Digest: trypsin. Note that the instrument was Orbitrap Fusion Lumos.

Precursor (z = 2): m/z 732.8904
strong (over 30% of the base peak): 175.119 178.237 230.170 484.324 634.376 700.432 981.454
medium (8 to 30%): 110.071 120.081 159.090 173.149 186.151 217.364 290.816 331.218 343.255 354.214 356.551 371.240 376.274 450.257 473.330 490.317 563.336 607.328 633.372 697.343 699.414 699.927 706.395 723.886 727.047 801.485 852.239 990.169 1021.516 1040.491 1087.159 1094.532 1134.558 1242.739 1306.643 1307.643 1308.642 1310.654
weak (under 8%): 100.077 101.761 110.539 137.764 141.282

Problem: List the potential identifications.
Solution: (+229.16)-TFEVC(+57.02)DLPVR
Estimated probability: 99%

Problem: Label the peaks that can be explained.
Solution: 484.324 is y4, 981.454 is b6, 230.170 is intact tag, 175.119 is y1, 607.328 is b3, 120.081 is imm F, 1094.532 is b7, 354.214 is y3-NH3, 723.886 is precursor-H2O++, 706.395 is b4, 371.240 is y3, 331.218 is b1, 1134.558 is y9

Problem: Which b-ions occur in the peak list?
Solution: b1, b3, b4, b6 and b7.

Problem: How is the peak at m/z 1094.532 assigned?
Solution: The peak at m/z 1094.532 comes from b7, that is, the first 7 residues (TFEVCDL), charge 1+.